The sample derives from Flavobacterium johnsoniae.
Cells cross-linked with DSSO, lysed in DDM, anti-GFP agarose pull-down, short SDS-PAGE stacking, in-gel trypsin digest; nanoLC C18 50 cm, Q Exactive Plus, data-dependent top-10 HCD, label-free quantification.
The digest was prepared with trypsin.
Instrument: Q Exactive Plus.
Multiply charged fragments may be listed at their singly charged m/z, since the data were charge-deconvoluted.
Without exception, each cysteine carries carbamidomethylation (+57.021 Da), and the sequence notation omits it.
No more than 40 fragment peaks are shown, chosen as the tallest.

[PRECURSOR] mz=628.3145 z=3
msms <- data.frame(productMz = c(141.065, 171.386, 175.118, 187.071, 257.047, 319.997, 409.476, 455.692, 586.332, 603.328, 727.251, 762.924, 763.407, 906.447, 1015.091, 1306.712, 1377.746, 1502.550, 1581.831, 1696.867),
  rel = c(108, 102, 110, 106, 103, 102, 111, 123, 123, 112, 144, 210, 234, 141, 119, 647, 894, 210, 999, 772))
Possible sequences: {"ADDGFATAYRELVEGLR": "99%"}
Modifications: none; Chemical formula: C82H127N23O28; Precursor mass error: -0.2 ppm; Share of listed intensity explained: 69%; Measured neutral mass: 1881.922 Da; Order taken from the database: G4-F5, A8-L16
Annotation:
175.118  y1+
187.071  b2+
603.328  y10++
906.447  y16++
1306.712  y11+
1377.746  y12+
1581.831  y14+
1696.867  y15+